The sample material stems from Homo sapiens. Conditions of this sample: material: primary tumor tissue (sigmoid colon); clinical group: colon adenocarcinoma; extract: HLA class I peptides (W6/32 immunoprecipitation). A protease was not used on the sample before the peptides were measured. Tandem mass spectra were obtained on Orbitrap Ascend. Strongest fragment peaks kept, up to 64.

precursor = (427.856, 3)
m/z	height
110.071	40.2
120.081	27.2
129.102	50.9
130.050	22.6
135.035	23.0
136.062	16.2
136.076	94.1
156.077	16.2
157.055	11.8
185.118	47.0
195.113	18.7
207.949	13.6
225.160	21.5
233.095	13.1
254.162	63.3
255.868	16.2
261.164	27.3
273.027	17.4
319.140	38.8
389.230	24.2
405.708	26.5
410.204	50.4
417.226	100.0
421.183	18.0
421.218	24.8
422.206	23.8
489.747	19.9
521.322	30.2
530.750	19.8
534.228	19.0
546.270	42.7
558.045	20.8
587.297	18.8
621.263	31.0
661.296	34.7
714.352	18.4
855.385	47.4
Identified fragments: b3 = 417.226, Y immonium = 136.076, b2 = 254.162, b4 = 546.270, H immonium = 110.071, y2 = 319.140, b5 = 661.296, y5 = 621.263, a3 = 389.230, y4 = 534.228
Putative IDs:
- RPYEDSSQHY - firm, 99%
Elemental formula: C55H76N16O20; Intensity explained: 42%; Bonds covered: 6 of 9; Protein: Protein SSXT (SS18, Q15532); Protein positions: 312-321; Taxon: Homo sapiens; Precursor neutral mass: 1280.546 Da